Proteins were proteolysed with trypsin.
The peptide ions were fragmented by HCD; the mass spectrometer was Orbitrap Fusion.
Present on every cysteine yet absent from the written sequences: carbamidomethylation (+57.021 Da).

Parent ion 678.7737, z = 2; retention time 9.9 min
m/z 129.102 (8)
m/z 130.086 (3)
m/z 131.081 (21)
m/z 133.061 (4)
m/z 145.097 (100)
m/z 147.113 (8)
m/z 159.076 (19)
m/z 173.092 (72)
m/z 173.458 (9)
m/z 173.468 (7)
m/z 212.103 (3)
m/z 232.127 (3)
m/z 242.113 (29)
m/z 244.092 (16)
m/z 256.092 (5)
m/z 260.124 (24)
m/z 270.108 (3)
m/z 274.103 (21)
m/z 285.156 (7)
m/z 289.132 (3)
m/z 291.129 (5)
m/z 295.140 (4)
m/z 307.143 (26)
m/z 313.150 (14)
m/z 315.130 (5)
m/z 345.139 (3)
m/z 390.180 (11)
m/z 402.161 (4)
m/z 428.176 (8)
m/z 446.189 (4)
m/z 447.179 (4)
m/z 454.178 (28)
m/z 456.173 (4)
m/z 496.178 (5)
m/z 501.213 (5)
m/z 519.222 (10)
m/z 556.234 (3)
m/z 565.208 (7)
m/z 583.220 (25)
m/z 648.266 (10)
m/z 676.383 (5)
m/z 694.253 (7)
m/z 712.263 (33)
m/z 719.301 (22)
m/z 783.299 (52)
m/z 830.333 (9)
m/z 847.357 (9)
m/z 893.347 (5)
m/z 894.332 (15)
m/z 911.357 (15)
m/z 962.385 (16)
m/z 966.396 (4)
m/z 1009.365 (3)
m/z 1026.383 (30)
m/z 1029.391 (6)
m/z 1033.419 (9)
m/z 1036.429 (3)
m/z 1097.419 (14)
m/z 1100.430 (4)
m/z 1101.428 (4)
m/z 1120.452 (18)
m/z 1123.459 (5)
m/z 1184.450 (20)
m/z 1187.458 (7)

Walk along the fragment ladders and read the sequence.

The uncharged mass of the precursor at m/z 678.7737 (2+) is 1355.533 Da.

Reading the y ions from the C-terminus, with water plus a proton (19.018) as the start:
y1 147.113: +128.095 = K
y2 307.143: +160.030 = C(+57.02)
y3 454.178: +147.035 = M(+15.99)
y4 583.220: +129.042 = E
y5 712.263: +129.043 = E
y6 783.299: +71.036 = A
y7 911.357: +128.058 = Q
y8 1026.383: +115.026 = D
y9 1097.419: +71.036 = A
y10 1184.450: +87.031 = S
Spacing between the final y ion and MH+: 172.09 = a mass that would fit A + T

b-ion series, N-terminus onward, starting at 1.007 (a proton):
b2 173.092: +172.085 = a mass that would fit A + T
b3 260.124: +87.032 = S
b ion 446.189: +186.065 = a mass that would fit W, or A + D, or E + G

Together the steps give [172.085 Da]SADQAEEM[Oxidation]CK, with each open stretch written as its mass.

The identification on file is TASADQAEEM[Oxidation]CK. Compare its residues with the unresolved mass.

TA accounts for the 172.085 gap (calc. 172.085).
The whole peptide comes to 1355.533 Da, against 1355.533 measured.

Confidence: confident, 99%
Assigned peaks:
- y1-H2O+, 129.102
- y1-NH3+, 130.086
- int(AS-CO), 131.081
- a2+, 145.097
- y1+, 147.113
- int(AS), 159.076
- b2+, 173.092
- a3+, 232.127
- b3-H2O+, 242.113
- int(DQ), 244.092
- int(SAD-H2O), 256.092
- b3+, 260.124
- int(SAD), 274.103
- y2-H2O+, 289.132
- y2+, 307.143
- b4-H2O+, 313.150
- int(ADQ), 315.130
- int(ASAD), 345.139
- y3-CH4SO+, 390.180
- int(SADQ), 402.161
- b5-H2O+, 428.176
- b5+, 446.189
- y7-H2O++, 447.179
- y3+, 454.178
- y4-CH4SO+, 519.222
- b6-H2O+, 556.234
- y4-H2O+, 565.208
- y4+, 583.220
- y5-CH4SO+, 648.266
- y5-H2O+, 694.253
- y5+, 712.263
- y6-CH4SO+, 719.301
- y6+, 783.299
- y7-CH4SO+, 847.357
- y7-H2O+, 893.347
- y7-NH3+, 894.332
- y7+, 911.357
- y8-CH4SO+, 962.385
- y8-NH3+, 1009.365
- y8+, 1026.383
- y9-CH4SO+, 1033.419
- y9+, 1097.419
- y10-CH4SO+, 1120.452
- y10+, 1184.450